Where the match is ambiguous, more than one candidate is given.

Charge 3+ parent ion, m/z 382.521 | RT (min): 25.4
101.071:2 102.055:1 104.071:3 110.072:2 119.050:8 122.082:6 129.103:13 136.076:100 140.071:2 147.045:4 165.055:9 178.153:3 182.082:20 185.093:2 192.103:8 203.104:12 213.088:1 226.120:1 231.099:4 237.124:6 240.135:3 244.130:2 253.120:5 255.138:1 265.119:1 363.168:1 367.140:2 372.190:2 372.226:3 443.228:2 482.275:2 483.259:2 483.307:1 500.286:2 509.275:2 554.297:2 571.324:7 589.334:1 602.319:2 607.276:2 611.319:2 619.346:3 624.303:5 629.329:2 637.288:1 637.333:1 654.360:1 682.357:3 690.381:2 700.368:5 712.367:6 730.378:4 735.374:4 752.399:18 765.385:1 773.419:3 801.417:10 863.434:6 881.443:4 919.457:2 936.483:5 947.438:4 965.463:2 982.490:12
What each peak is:
imm. Y	136.076
y1	182.082
y6	752.399
int TE-CO	203.104
y8	982.490
y7-H2O	863.434
a2	237.124
y5	624.303
y2	253.120
int TE	231.099
y6-NH3	735.374
y7	881.443
int KDK	372.226
y8-NH3	965.463
int DKQA	443.228
y4	509.275
int KD	244.130
imm. Q	101.071
y5-NH3	607.276
int DKQ	372.190
int KDKQ	500.286
y3-H2O	363.168
int TE-H2O	213.088
b2	265.119
b5	637.288
b6	765.385
y4²⁺	255.138
imm. E	102.055
Putative peptide: YTEKDKQAY (prob. 0.99)
Mods: none | Formula: C51H76N12O18 | Calculated monoisotopic mass: 1144.5401 Da | Bonds covered: 8 of 8 | From protein: Uridine phosphorylase 1 (UPP1, Q16831) | Organism: Homo sapiens | Observed mass: 1144.541 Da | Order not shown by the fragments: none

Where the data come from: The analysed material came from Homo sapiens. HLA class I complexes immunoprecipitated with W6/32 antibody, eluted with acetic acid, peptides separated on ProSwift RP-1S into two pooled fractions (even/odd), label-free, Orbitrap Fusion Lumos. The sample: strain: HCT116; material: colon cancer cells. Enzyme: none (no digestion step). What were the spectra measured on? Orbitrap Fusion Lumos.